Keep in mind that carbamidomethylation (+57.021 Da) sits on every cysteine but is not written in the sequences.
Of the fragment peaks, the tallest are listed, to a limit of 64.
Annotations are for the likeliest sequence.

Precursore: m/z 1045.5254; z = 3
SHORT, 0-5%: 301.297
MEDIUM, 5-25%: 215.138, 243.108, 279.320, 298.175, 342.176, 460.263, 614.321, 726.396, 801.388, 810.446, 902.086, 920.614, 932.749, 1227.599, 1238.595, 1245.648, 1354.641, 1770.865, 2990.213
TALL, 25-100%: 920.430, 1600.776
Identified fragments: y13 = 1600.776 | b3-H2O = 298.175 | y15 = 1770.865 | y4 = 614.321 | y21^2 = 1238.595 | y10-H2O = 1227.599 | y10 = 1245.648 | b2 = 215.138
Potential peptides:
  LTTLTETQAEYLGIPEEGPYKADIYRY, probability 60%

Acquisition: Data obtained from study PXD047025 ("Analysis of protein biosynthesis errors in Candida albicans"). Sample species: Candida albicans. Sample details: strain: T0; genotype: wild type; material: cells; medium: YPD; time: exponential phase (OD 1.0-1.5). The protein sample was treated with trypsin for digestion. MS used: Q Exactive.